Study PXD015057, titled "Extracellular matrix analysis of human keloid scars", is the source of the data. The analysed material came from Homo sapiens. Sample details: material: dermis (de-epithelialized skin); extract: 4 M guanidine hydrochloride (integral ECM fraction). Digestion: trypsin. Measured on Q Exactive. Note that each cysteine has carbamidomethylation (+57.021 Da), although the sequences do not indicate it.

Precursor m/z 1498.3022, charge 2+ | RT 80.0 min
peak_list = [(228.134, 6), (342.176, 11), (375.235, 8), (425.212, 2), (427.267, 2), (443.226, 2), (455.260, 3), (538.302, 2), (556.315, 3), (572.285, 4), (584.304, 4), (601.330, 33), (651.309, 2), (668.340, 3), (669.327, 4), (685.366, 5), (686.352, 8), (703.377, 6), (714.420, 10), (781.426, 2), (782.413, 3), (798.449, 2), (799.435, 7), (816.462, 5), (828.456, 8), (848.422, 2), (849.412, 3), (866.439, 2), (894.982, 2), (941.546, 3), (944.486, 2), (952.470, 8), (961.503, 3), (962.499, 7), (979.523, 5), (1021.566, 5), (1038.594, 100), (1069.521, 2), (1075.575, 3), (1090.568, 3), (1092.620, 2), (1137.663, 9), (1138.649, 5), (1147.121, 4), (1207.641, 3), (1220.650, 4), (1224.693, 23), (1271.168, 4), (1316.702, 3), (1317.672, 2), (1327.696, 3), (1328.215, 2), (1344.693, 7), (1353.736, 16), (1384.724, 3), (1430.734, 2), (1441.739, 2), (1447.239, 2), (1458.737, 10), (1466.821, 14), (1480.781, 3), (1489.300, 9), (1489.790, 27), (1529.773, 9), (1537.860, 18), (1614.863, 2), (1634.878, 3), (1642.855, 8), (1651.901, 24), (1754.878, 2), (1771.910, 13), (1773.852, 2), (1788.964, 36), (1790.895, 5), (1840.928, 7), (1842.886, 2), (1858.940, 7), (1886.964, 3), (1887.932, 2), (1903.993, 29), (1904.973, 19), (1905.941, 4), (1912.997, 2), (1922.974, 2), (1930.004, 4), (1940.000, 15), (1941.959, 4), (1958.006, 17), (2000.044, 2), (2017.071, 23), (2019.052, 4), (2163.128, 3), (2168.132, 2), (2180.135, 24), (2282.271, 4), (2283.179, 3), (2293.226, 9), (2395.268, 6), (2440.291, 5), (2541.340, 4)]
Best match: LNNLTFLYLDHNALESVPLNLPESLR
Est. probability: 99%
Chemical formula: C136H215N35O41
Monoisotopic mass: 2994.5815 Da
Precursor mass error: +2.8 ppm
Share of listed intensity explained: 86%
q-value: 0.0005
From protein: Mimecan (OGN, P20774)
Measured neutral mass: 2994.590 Da
Ions assigned: 375.235 (y3) | 601.330 (y5) | 714.420 (y6) | 828.456 (y7) | 941.546 (y8) | 1038.594 (y9) | 1137.663 (y10) | 1224.693 (y11) | 1353.736 (y12) | 1466.821 (y13) | 1537.860 (y14) | 1651.901 (y15) | 1788.964 (y16) | 894.982 (y16^2+) | 1903.993 (y17) | 2017.071 (y18) | 2180.135 (y19) | 1090.568 (y19^2+) | 2293.226 (y20) | 1147.121 (y20^2+) | 2440.291 (y21) | 1220.650 (y21^2+) | 2541.340 (y22) | 1271.168 (y22^2+) | 1384.724 (y24^2+) | 1441.739 (y25^2+) | 228.134 (b2) | 342.176 (b3) | 455.260 (b4) | 556.315 (b5) | 703.377 (b6) | 816.462 (b7) | 979.523 (b8) | 1092.620 (b9) | 1207.641 (b10) | 1344.693 (b11) | 1458.737 (b12) | 1529.773 (b13) | 1642.855 (b14) | 1771.910 (b15) | 1858.940 (b16) | 1958.006 (b17) | 2168.132 (b19) | 2395.268 (b21) | 584.304 (y5-17) | 1021.566 (y9-17) | 1634.878 (y15-17) | 1886.964 (y17-17) | 2000.044 (y18-17) | 2163.128 (y19-17) | 538.302 (b5-18) | 685.366 (b6-18) | 686.352 (b6-17) | 798.449 (b7-18) | 799.435 (b7-17) | 961.503 (b8-18) | 962.499 (b8-17) | 1075.575 (b9-17) | 1754.878 (b15-17) | 1840.928 (b16-18) | 1940.000 (b17-18) | 427.267 (a4) | 1316.702 (a11) | 1430.734 (a12) | 1614.863 (a14) | 1930.004 (a17) | 1489.300 (p-18^2+) | 1489.790 (p-17^2+) | 443.226 (internal NNLT)